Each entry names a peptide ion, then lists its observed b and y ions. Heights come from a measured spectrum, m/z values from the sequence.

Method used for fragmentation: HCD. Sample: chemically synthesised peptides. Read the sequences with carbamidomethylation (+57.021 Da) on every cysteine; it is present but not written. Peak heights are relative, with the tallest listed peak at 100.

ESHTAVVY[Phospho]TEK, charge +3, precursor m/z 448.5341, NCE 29
147.113 10 y1
263.616 1 b5^2+
276.155 7 y2
354.141 3 b3
360.154 19 y5^2+
377.203 18 y3
409.688 1 y6^2+
455.188 5 b4
526.226 19 b5
620.233 100 y4
625.294 23 b6
719.301 60 y5
724.362 1 b7
818.370 6 y6

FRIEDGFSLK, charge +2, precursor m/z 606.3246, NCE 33
147.113 100 y1
260.197 40 y2
304.177 7 b2
347.229 27 y3
476.730 7 b8^2+
546.303 13 b4
551.319 40 y5
661.330 73 b5
718.352 27 b6
865.420 40 b7
908.472 20 y8
952.452 87 b8
1065.536 47 b9

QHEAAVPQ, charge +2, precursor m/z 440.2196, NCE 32
147.076 31 y1
244.129 100 y2
266.125 10 b2
395.167 10 b3
537.242 16 b5
636.310 16 b6